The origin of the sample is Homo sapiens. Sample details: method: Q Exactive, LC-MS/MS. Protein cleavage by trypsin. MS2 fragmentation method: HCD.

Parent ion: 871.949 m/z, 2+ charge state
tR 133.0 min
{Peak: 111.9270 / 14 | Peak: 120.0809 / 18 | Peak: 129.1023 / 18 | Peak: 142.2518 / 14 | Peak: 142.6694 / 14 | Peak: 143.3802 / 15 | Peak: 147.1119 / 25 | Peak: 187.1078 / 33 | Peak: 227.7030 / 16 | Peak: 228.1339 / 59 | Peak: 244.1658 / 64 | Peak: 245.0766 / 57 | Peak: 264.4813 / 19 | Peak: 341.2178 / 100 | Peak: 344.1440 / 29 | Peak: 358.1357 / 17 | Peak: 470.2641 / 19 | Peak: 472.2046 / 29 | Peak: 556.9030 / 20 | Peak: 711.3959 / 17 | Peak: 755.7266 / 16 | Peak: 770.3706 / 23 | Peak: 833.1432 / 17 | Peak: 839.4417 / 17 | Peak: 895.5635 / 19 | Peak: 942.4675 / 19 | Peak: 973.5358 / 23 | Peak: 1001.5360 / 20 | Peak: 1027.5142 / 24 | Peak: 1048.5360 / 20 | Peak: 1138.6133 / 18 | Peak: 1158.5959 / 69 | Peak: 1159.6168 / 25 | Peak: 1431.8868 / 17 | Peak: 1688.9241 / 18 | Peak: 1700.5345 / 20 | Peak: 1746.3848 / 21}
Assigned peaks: 341.2178 y3, 1158.5959 y10, 244.1658 y2, 228.1339 int(VQ), 245.0766 b2, 344.1440 b3, 472.2046 b4, 147.1119 y1, 770.3706 b7, 973.5358 y8, 470.2641 y4, 129.1023 y1-H2O, 711.3959 y6
Assignment: N(+0.98)EVQLNAYVLQEPPK [high]
Modifications: deamidation on N1 | Formula: C78H123N19O26 | Monoisotopic mass: 1741.8887 Da | Bonds covered: 10 of 14 | Protein: Dyslexia-associated protein KIAA0319-like protein (KIAA0319L, Q8IZA0) | Residues the ladder does not order: N1-E2, N6-A7, Y8-V9, L10-Q11